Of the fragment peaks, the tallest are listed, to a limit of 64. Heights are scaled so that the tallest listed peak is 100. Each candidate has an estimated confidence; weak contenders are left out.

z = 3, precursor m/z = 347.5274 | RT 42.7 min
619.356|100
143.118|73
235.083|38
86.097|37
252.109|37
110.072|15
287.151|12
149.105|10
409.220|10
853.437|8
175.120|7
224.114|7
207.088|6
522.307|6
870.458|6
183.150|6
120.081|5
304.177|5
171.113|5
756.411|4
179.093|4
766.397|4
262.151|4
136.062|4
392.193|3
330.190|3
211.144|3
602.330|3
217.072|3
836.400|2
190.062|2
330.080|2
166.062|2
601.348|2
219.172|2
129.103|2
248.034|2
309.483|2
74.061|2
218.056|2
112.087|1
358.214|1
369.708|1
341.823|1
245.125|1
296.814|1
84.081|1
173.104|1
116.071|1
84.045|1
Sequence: GINHPIFSR
Chance of being right: 99%
Theoretical neutral mass: 1039.5563 Da
Error: +3.9 ppm
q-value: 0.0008
Observed mass: 1039.560 Da
Residues the ladder does not order: G1-I2
Fragment annotation: 86.097 = Imm-L/I, 110.072 = Imm-H, 112.087 = Imm-R-NH3, 120.081 = Imm-F, 143.118 = a2, 171.113 = b2, 175.120 = y1, 183.150 = PI-CO internal, 211.144 = PI internal, 224.114 = NH-CO internal, 245.125 = y2-NH3, 252.109 = NH internal, 262.151 = y2, 358.214 = PIF internal, 369.708 = y6-H2O²⁺, 392.193 = y3-NH3, 409.220 = y3, 522.307 = y4, 601.348 = y5-H2O, 602.330 = y5-NH3, 619.356 = y5, 756.411 = y6, 853.437 = y7-NH3, 870.458 = y7

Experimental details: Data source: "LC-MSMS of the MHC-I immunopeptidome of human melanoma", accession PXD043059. The analysed material came from Homo sapiens. Sample details: extract: MHC class I immunoprecipitated peptides. Was there a digestion step? No, the peptides were measured without protease treatment. The instrument used was orbitrap.